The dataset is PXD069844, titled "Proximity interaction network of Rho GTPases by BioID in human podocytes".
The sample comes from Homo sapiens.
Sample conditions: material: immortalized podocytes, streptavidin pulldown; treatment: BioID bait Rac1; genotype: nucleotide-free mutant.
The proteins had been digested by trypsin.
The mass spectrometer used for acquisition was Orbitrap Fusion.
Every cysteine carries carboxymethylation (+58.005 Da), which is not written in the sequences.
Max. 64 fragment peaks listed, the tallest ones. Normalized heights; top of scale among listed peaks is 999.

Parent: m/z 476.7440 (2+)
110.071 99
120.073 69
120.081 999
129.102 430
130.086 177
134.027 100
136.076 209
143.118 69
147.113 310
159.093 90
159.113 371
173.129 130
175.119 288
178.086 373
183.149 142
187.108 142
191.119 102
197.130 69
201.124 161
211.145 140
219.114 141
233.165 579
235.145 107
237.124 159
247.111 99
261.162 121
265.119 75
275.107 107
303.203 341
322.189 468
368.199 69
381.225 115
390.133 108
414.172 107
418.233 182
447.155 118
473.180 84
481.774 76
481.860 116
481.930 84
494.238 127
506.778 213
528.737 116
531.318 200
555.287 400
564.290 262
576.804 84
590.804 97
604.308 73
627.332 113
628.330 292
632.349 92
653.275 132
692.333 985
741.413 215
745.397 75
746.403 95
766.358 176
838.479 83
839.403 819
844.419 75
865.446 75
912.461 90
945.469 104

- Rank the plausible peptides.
  IFCLDGVK
Confidence: near certain, 99%

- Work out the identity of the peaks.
  120.081 = imm(F) | 129.102 = y1-H2O | 130.086 = y1-NH3 | 147.113 = y1 | 233.165 = a2 | 261.162 = b2 | 303.203 = y3 | 390.133 = int(CLD) | 418.233 = y4 | 447.155 = int(CLDG) | 531.318 = y5 | 692.333 = y6 | 839.403 = y7

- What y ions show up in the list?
  y1, y3, y4, y5, y6 and y7.

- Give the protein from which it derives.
  Nicotinamide N-methyltransferase (NNMT, P40261), residues 48 to 55.

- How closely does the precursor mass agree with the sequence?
  The m/z should be 476.7441 in theory, so the error is -0.1 ppm.

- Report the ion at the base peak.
  It is imm(F) at m/z 120.081: the immonium ion of phenylalanine.